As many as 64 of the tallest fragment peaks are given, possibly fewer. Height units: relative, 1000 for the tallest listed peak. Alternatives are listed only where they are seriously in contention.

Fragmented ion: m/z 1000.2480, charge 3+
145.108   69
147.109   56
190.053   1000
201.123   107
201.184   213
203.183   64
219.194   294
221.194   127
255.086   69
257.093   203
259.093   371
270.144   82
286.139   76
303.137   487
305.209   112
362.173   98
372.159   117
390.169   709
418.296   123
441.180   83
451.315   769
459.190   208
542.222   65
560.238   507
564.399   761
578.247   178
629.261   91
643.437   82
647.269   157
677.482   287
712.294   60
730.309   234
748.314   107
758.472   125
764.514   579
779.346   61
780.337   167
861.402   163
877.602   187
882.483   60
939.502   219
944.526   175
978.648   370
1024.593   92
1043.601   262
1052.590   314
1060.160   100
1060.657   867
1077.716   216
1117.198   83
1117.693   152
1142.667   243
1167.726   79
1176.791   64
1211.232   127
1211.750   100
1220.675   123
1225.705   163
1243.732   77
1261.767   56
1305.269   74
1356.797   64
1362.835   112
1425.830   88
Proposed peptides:
#1 [+42.0106]-M[+15.9949]LSSTSTIPK[+304.2054]LDGEVVTLSIIK[+304.2054] (99%)
Elemental formula: C119[13C]14H232N30[15N]2O42S; Theoretical neutral mass: 2997.7133 Da; Intensity explained: 67%; Bond coverage: 17 of 21; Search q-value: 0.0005; Neutral mass: 2997.722 Da; Order taken from the database: P9-D12, G13-E14
Fragment annotation: 451.315 y1; 564.399 y2; 677.482 y3; 764.514 y4; 877.602 y5; 978.648 y6; 1077.716 y7; 1176.791 y8; 1362.835 y10; 1060.657 y14^2; 1117.198 y15^2; 1167.726 y16^2; 1211.232 y17^2; 1261.767 y18^2; 1305.269 y19^2; 190.053 b1; 303.137 b2; 390.169 b3; 578.247 b5; 372.159 b3-H2O; 459.190 b4-H2O; 560.238 b5-H2O; 647.269 b6-H2O; 748.314 b7-H2O; 861.402 b8-H2O; 362.173 a3; 201.123 internal LS; 286.139 internal LDG; 758.472 internal PK[+304.2054]LD; 944.526 internal PK[+304.2054]LDGE; 305.209 whole tag; 1117.693 y15^2 13C

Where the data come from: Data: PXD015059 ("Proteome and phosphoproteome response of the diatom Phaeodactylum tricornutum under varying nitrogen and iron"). The sample comes from Phaeodactylum tricornutum. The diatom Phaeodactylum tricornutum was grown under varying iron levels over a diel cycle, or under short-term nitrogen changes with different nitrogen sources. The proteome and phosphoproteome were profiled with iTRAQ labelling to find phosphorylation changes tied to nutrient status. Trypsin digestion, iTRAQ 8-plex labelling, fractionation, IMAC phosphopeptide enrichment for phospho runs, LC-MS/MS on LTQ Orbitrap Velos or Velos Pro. Conditions of this sample: material: cells. Proteins were cut into peptides with trypsin. Acquisition instrument: LTQ Orbitrap Velos.